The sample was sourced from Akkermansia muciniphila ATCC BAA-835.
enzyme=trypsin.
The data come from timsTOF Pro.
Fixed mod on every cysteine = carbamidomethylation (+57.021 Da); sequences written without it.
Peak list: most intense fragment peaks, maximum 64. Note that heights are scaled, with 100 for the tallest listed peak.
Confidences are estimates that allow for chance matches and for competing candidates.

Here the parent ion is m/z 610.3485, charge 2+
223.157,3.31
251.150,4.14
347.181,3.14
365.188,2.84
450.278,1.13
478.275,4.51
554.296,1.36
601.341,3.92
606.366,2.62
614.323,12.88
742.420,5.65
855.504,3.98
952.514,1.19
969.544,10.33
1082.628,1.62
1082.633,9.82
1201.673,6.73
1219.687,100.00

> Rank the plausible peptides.
HLNIKPQVDR (0.99)

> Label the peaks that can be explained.
1219.687  parent
614.323  y5
969.544  y8
1082.633  y9
742.420  y6
478.275  b4
251.150  b2
855.504  y7
601.341  parent-H2O++
223.157  a2
347.181  b3-H2O
365.188  b3
606.366  b5
952.514  y8-NH3
450.278  a4

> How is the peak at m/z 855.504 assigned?
You are looking at y7 at m/z 855.504, which corresponds to the last 7 residues (IKPQVDR), charge 1+.

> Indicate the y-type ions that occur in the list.
y5, y6, y7, y8 and y9.